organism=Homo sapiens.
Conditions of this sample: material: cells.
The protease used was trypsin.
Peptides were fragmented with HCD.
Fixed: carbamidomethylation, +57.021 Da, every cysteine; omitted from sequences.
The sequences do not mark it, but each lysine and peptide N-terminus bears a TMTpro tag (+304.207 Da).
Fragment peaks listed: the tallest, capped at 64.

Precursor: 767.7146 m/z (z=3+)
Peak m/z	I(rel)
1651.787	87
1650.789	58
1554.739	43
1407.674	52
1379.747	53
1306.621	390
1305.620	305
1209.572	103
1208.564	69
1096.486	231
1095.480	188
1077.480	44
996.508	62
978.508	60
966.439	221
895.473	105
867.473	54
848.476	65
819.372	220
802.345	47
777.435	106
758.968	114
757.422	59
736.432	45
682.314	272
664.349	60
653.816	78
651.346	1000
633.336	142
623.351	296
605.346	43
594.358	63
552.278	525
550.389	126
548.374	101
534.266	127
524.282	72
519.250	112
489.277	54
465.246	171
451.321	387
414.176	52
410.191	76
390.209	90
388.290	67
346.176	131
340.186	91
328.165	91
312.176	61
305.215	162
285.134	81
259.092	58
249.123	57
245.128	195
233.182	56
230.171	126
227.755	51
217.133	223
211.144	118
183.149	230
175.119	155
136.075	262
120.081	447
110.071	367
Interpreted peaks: 175.119 -> y1 +R, 390.209 -> y3 +NT, 519.250 -> y4 +E, 682.314 -> y5 +Y, 819.372 -> y6 +H, 410.191 -> y6++, 966.439 -> y7 +F, 1095.480 -> y8 +E, 1208.564 -> y9 +I, 1305.620 -> y10 +P, 1650.789 -> y13 +PFT, 465.246 -> b1 +C, 552.278 -> b2 +S, 651.346 -> b3 +V, 895.473 -> b5 +PF, 996.508 -> b6 +T, 802.345 -> y6-NH3, 1077.480 -> y8-H2O, 534.266 -> b2-H2O, 633.336 -> b3-H2O, 978.508 -> b6-H2O, 524.282 -> a2, 623.351 -> a3, 867.473 -> a5, 183.149 -> int(PI-CO), 211.144 -> int(PI), 217.133 -> int(PF-CO), 245.128 -> int(PF), 249.123 -> int(FT), 285.134 -> int(FH), 328.165 -> int(PFT-H2O), 340.186 -> int(PIE), 346.176 -> int(PFT), 414.176 -> int(EFH), 110.071 -> imm. H, 120.081 -> imm. F, 136.075 -> imm. Y, 305.215 -> whole tag, 1096.486 -> y8 isotope, 1306.621 -> y10 isotope, 1651.787 -> y13 isotope
Best candidate: CSVPFTPIEFHYENTR
Reliability: high, 99%
Alternative assignments: none close
PTMs: only the fixed ones
Formula: C98[13C]7H154N24[15N]2O30S
Monoisotopic mass: 2300.1220 Da
Intensity explained: 80%
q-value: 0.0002
Protein match: Nuclear RNA export factor 1 (NXF1, Q9UBU9)
Residues the ladder does not order: P4-F5, N14-T15